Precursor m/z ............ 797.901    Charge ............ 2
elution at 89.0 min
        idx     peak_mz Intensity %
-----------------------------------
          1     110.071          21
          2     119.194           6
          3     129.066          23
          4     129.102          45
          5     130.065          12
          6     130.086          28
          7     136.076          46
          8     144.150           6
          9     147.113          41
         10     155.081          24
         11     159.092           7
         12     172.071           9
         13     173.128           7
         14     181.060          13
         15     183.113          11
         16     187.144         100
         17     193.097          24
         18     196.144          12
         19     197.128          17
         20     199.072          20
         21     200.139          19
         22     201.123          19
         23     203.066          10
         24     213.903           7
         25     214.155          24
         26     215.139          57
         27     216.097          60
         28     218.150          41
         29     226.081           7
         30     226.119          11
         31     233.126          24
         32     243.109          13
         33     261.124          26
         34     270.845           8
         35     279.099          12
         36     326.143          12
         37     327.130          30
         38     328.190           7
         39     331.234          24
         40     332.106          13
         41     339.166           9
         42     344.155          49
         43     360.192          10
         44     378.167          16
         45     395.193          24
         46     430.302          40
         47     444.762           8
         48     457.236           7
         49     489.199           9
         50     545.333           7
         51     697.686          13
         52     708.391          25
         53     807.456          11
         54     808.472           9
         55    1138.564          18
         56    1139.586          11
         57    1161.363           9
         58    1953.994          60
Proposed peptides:
1. TNQLSDEVYDVLAK, 0.99
Mods: none; Share of listed intensity explained: 46%; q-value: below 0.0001; Species: Priestia megaterium; Order taken from the database: T1-N2, S5-E7
Fragment matches: 147.113 y1 | 218.150 y2 | 331.234 y3 | 430.302 y4 | 545.333 y5 | 708.391 y6 | 807.456 y7 | 1138.564 y10 | 216.097 b2 | 344.155 b3 | 457.236 b4 | 129.102 y1-H2O | 130.086 y1-NH3 | 200.139 y2-H2O | 201.123 y2-NH3 | 199.072 b2-NH3 | 326.143 b3-H2O | 327.130 b3-NH3 | 332.106 internal SDE | 378.167 internal VYD | 136.076 immonium Y

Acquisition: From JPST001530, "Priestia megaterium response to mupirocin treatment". The sample derives from Priestia megaterium NBRC 15308 = ATCC 14581. Sample details: strain: NBRC 15308 (ATCC 14581). Protease for the digest: trypsin. Mass spectrometer: Q Exactive.